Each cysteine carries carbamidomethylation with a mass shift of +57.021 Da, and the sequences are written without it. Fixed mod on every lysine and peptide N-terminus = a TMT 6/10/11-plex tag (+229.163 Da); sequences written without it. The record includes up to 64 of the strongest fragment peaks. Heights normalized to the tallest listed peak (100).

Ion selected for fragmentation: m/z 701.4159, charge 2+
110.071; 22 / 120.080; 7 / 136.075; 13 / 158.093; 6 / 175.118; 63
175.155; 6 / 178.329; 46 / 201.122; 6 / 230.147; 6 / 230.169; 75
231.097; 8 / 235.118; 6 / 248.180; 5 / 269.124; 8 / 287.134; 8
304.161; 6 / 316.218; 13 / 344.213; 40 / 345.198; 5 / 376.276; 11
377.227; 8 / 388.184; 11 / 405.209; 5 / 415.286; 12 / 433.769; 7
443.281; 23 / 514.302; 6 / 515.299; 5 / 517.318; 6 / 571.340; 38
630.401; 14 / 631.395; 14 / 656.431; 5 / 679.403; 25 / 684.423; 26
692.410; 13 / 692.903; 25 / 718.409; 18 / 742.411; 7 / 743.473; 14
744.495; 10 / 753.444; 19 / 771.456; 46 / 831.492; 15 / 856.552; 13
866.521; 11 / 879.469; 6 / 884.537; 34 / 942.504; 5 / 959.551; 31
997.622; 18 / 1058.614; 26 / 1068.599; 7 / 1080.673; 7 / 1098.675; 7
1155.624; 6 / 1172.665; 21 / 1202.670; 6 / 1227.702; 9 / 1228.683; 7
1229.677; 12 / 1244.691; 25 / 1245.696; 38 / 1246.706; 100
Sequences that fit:
1. NVQLSLLTER	0.99
Modified residues: only the fixed ones
Precursor mass error: -1.3 ppm
Bonds covered: 9 of 9
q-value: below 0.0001
From protein: Double-strand break repair protein MRE11 (MRE11, P49959)
Protein positions: 443-452
Taxon: Homo sapiens
Measured neutral mass: 1400.817 Da
Marked peaks: 158.09 [y1-NH3], 175.12 [y1], 201.12 [LS internal], 230.17 [tag ion], 231.10 [TE internal], 287.13 [y2-NH3], 304.16 [y2], 316.22 [a1], 344.21 [b1], 388.18 [y3-NH3], 405.21 [y3], 415.29 [a2], 443.28 [b2], 571.34 [b3], 656.43 [a4], 684.42 [b4], 692.41 [prec-H2O²⁺], 692.90 [prec-NH3²⁺], 718.41 [y6], 753.44 [b5-H2O], 771.46 [b5], 831.49 [y7], 866.52 [b6-H2O], 884.54 [b6], 959.55 [y8], 997.62 [b7], 1058.61 [y9], 1098.68 [b8]

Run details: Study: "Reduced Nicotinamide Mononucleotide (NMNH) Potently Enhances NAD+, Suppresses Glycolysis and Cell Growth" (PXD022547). The biological source of the sample is Homo sapiens. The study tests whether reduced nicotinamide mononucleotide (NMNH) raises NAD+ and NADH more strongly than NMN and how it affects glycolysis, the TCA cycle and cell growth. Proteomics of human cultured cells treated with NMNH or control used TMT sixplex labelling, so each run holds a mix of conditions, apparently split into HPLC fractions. Conditions of this sample: material: cultured cells. The proteins were cleaved with trypsin. Instrument: Orbitrap Fusion Lumos (fragmentation by HCD).